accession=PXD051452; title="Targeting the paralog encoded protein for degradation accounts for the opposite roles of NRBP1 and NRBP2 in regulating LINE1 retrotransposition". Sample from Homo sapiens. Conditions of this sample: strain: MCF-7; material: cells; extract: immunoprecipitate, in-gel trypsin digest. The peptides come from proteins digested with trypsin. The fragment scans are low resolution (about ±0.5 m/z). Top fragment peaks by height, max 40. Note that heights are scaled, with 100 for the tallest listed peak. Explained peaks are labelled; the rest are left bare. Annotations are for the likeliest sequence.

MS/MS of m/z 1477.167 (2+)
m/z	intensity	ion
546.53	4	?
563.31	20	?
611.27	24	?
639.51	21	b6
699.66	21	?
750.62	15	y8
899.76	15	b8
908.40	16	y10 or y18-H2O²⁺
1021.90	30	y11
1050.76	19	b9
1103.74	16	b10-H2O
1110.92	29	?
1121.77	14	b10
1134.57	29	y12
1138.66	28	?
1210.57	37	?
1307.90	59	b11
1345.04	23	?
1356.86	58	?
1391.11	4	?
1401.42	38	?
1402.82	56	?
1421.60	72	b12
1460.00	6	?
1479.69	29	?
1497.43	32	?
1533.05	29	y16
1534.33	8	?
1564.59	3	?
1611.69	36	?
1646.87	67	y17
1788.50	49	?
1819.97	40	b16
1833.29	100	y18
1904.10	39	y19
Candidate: GHESEVFIC[Trioxidation]AWNPVSDLLASGSGDSTAR [very weak]
Neutral mass: 2952.319 Da